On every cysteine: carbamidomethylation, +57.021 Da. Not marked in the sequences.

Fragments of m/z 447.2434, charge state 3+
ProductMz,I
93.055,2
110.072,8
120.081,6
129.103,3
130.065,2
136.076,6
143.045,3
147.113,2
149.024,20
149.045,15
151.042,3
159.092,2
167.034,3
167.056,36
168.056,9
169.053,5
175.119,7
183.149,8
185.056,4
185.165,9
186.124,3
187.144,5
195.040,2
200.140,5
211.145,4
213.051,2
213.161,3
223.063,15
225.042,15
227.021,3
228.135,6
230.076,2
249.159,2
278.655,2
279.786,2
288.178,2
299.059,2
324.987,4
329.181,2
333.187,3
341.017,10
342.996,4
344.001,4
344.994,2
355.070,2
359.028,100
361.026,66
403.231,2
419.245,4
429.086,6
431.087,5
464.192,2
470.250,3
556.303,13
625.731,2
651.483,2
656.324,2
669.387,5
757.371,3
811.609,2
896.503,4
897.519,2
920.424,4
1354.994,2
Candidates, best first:
#1 DNTINLIHMLR (90%)
Calculated mass: 1338.7078 Da | Mass error: +0.4 ppm | Intensity explained: 10% | Bond coverage: 6 of 10 | Observed mass: 1338.708 Da | Order taken from the database: D1-N2, T3-I4, N5-L6, M9-L10
Explained peaks: immonium H 110.072; y1 175.119; b2-NH3 213.051; b2 230.076; y4²⁺ 278.655; y3 419.245; y4 556.303; y5 669.387; y7 896.503

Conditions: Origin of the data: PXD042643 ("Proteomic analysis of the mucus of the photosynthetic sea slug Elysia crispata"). organism=Elysia crispata. Sample conditions: material: mucus; time: adult. Protease used: trypsin. The instrument in this experiment was Q Exactive; ions were fragmented by HCD.